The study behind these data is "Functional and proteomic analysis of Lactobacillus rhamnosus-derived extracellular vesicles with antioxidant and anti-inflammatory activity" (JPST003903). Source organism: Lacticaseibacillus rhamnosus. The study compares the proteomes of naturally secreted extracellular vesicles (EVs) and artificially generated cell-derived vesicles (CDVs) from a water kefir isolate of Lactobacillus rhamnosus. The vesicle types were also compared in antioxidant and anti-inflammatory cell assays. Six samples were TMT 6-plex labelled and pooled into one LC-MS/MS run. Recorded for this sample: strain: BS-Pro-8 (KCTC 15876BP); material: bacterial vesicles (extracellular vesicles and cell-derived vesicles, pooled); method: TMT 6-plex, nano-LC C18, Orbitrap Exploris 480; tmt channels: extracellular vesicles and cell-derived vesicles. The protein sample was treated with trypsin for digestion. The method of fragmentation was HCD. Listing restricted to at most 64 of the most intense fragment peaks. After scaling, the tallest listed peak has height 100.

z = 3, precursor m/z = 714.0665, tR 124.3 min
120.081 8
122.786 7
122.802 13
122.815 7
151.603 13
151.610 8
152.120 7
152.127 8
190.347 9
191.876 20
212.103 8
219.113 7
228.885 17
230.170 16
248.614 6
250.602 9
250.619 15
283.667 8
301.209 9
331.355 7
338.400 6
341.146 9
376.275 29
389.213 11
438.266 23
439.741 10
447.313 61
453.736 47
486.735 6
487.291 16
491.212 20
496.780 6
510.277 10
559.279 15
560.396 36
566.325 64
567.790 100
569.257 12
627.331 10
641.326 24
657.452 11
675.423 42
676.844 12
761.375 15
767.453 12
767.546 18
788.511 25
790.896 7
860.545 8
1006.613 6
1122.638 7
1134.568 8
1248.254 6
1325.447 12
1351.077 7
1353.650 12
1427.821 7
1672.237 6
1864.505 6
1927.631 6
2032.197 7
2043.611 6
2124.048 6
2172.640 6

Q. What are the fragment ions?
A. 376.275 y1, 447.313 y2, 560.396 y3, 675.423 y4, 788.511 y5, 1006.613 y7, 301.209 b1, 438.266 b2, 566.325 b3, 283.667 b3++, 389.213 b5++, 453.736 b6++, 510.277 b7++, 1134.568 b8, 567.790 b8++, 641.326 b9++, 676.844 b10++, 790.896 b12++, 559.279 b8-NH3++, 212.103 internal PN, 219.113 internal FA, 341.146 internal PNE, 569.257 internal PNELD, 120.081 immonium F, 230.170 whole tag

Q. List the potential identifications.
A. [+229.1629]-AHQPNELDFALDIAK[+229.1629]
Confidence: secure

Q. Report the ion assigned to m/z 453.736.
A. The peak at m/z 453.736 is b6++: the first 6 residues (AHQPNE), charge 2+.